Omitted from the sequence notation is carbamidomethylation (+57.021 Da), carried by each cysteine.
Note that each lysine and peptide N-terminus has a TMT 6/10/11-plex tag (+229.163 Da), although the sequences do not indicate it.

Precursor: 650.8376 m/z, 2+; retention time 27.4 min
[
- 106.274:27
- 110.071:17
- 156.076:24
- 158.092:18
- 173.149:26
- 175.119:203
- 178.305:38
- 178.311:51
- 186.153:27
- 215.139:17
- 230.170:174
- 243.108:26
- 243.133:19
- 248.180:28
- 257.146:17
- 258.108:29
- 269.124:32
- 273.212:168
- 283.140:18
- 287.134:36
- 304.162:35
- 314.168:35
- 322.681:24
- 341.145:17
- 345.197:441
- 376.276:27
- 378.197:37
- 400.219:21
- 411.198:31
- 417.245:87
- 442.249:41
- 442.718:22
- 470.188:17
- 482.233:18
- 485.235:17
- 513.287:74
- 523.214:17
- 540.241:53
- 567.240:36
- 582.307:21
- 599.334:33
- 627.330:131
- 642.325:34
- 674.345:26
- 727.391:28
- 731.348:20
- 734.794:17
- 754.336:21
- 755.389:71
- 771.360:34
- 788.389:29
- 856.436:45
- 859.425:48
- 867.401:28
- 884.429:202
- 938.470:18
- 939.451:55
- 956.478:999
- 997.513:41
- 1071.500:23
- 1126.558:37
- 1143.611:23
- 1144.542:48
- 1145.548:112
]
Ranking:
  DPANQEIER (prob. 0.99)
PTMs: only the fixed ones
Calculated mass: 1299.6622 Da
Mass error: -1.2 ppm
Share of listed intensity explained: 76%
Cleavages seen: 8 of 8
Source protein: Aconitate hydratase, mitochondrial (Aco2, Q99KI0)
Location: 76-84
Measured neutral mass: 1299.661 Da
Peak identities: 158.092 (y_1-NH3), 175.119 (y_1), 215.139 (int EI-CO), 230.170 (tag ion), 243.108 (int NQ), 243.133 (int EI), 258.108 (int QE), 283.140 (int PAN), 287.134 (y_2-NH3), 304.162 (y_2), 345.197 (b_1), 400.219 (y_3-NH3), 411.198 (int PANQ), 417.245 (y_3), 442.249 (b_2), 485.235 (int NQEI), 513.287 (b_3), 540.241 (int PANQE), 599.334 (a_4), 627.330 (b_4), 642.325 (prec-NH3++), 674.345 (y_5), 727.391 (a_5), 755.389 (b_5), 771.360 (y_6-NH3), 788.389 (y_6), 856.436 (a_6), 859.425 (y_7), 867.401 (b_6-NH3), 884.429 (b_6), 938.470 (y_8-H2O), 939.451 (y_8-NH3), 956.478 (y_8), 997.513 (b_7), 1126.558 (b_8)

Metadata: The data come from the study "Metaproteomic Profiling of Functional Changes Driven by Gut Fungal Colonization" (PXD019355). Sample origin: Mus musculus. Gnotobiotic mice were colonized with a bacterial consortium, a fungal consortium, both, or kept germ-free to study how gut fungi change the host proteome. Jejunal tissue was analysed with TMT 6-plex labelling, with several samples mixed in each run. The protease used was trypsin. Note that the data were acquired on Orbitrap Fusion Lumos with HCD fragmentation.